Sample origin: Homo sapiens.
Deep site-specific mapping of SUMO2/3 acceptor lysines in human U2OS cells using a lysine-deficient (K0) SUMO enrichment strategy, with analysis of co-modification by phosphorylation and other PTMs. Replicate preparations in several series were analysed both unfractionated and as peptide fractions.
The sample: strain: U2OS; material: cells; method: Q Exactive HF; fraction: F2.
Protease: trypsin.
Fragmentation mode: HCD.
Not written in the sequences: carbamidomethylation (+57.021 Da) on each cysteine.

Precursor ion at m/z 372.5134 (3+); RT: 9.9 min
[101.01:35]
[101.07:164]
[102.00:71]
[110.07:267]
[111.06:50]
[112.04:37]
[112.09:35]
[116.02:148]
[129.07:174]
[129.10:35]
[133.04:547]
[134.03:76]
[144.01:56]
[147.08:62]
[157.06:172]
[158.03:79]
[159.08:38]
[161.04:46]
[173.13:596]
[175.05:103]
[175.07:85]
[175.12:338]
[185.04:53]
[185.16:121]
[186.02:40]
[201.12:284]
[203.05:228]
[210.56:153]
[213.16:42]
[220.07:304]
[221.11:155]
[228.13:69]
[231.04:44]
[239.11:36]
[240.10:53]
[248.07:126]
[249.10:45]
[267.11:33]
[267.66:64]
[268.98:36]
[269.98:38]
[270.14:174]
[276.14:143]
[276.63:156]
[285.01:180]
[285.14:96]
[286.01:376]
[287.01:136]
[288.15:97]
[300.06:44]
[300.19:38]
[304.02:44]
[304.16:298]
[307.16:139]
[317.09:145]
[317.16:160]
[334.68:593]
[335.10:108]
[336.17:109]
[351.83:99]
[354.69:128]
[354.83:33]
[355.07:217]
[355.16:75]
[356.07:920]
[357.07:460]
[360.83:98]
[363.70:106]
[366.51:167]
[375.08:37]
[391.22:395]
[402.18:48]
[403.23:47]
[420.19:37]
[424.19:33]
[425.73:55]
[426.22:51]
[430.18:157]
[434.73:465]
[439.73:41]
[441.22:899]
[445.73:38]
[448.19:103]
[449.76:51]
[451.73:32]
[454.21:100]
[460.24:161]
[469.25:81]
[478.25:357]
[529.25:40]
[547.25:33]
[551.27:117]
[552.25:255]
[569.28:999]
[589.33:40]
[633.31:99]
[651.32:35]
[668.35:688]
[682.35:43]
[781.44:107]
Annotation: immonium Q = 101.07, immonium H = 110.07, immonium R-NH3 = 112.09, a1 = 133.04, int(SS-CO) = 147.08, int(SS-H2O) = 157.06, int(SL-CO) = 173.13, int(SS) = 175.07, y1 = 175.12, int(LV-CO) = 185.16, int(SL) = 201.12, int(LV) = 213.16, a2 = 220.07, y3 2+ = 221.11, int(VQ) = 228.13, int(HE-CO) = 239.11, b2 = 248.07, int(HE-H2O) = 249.10, int(HE) = 267.11, int(SSL-H2O) = 270.14, y4-H2O 2+ = 276.14, y4-NH3 2+ = 276.63, y4 2+ = 285.14, int(SSL) = 288.15, int(SLV) = 300.19, y2 = 304.16, b3-H2O = 317.09, y5 2+ = 334.68, b3 = 335.10, p-H2O 3+ = 366.51, y6 2+ = 391.22, a4 = 420.19, y3-NH3 = 424.19, y7-H2O 2+ = 425.73, y7-NH3 2+ = 426.22, b4-H2O = 430.18, y7 2+ = 434.73, y3 = 441.22, b4 = 448.19, y8-H2O 2+ = 469.25, y8 2+ = 478.25, b5-H2O = 529.25, b5 = 547.25, y4-H2O = 551.27, y4-NH3 = 552.25, y4 = 569.28, y5-NH3 = 651.32, y5 = 668.35, y6 = 781.44
Proposed peptides:
1) CSSLVQHER, probability 0.99
PTMs: only the fixed ones
Formula: C44H74N16O16S
Calculated monoisotopic mass: 1114.5189 Da
Matched intensity: 65%
Bond coverage: 8 of 8
Source protein: Zinc finger protein 90 homolog (ZFP90, Q8TF47)
Position in protein: 378-386
Species: Homo sapiens
Precursor neutral mass: 1114.518 Da
Stretches of unproven order: none